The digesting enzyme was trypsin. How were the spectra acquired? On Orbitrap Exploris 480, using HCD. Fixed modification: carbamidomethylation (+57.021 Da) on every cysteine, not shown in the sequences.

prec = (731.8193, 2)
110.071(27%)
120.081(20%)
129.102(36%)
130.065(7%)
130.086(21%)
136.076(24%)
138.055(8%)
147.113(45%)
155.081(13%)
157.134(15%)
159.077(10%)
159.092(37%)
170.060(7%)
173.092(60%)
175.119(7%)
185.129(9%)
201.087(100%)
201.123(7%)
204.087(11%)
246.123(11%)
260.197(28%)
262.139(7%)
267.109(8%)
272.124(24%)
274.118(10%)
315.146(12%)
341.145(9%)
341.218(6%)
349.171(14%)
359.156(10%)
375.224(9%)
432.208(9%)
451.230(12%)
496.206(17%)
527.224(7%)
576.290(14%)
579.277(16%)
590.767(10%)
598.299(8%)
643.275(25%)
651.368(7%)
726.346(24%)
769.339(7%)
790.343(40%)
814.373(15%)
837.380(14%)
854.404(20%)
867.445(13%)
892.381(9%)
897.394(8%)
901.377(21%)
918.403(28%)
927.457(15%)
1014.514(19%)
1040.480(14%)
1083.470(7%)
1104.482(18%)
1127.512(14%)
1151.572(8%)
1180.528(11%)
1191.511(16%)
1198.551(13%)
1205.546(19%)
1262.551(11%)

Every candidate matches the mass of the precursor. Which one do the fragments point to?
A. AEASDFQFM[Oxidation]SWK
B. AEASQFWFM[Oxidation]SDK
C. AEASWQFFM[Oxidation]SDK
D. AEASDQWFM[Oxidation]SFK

C

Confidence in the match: 0.99
Peak identities: 120.081 imm(F); 129.102 y_1-H2O+; 130.086 y_1-NH3+; 147.113 y_1+; 159.077 AS internal; 159.092 imm(W); 173.092 a_2+; 201.087 b_2+; 246.123 SW-CO internal; 262.139 y_2+; 272.124 b_3+; 274.118 SW internal; 315.146 WQ internal; 341.145 b_4-H2O+; 349.171 y_3+; 359.156 b_4+; 432.208 y_4-CH4SO+; 496.206 y_4+; 527.224 b_5-H2O+; 579.277 y_5-CH4SO+; 643.275 y_5+; 726.346 y_6-CH4SO+; 790.343 y_6+; 854.404 y_7-CH4SO+; 901.377 y_7-NH3+; 918.403 y_7+; 1040.480 y_8-CH4SO+; 1104.482 y_8+; 1127.512 y_9-CH4SO+; 1191.511 y_9+; 1198.551 y_10-CH4SO+; 1262.551 y_10+